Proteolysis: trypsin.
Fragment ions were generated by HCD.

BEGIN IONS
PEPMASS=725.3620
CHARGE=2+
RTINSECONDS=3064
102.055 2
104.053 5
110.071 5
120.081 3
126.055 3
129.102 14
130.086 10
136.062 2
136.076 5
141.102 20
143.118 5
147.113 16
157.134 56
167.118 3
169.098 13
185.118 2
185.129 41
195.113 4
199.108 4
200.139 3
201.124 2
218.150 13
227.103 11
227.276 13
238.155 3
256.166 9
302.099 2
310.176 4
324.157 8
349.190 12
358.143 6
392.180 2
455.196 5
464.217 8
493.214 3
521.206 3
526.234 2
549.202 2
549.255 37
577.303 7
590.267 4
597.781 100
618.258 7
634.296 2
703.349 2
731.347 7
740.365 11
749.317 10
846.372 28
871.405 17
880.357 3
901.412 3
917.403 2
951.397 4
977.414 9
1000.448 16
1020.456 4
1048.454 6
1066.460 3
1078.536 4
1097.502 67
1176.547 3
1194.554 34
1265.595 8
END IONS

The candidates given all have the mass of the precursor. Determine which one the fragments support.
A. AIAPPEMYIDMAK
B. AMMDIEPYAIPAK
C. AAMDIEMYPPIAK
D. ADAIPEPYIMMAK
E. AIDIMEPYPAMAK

Choice A (AIAPPEMYIDMAK). Counting the matched b and y ions gives 15 for A, 3 for B, 2 for C, 3 for D and 5 for E.

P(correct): 99%
Ion assignments:
y10²⁺: 597.781
y9: 1097.502
a2: 157.134
b2: 185.129
y9²⁺: 549.255
y10: 1194.554
int AP-CO: 141.102
y7: 871.405
y1: 147.113
y8: 1000.448
y1-H2O: 129.102
y2: 218.150
int AP: 169.098
y3: 349.190
int PE: 227.103
y6: 740.365
int PEMYID: 749.317
y1-NH3: 130.086
b3: 256.166
y11: 1265.595
y4: 464.217
int PPE: 324.157
y5: 577.303
int PPEMYI: 731.347
int PPEMY: 618.258
int PEM: 358.143
imm(M): 104.053
int PPEM: 455.196
imm(Y): 136.076
int PP: 195.113
int PE-CO: 199.108
b2-H2O: 167.118
int PEMY: 521.206
y10-H2O: 1176.547
b3-H2O: 238.155
y2-H2O: 200.139
y2-NH3: 201.124
imm(E): 102.055
int YID: 392.180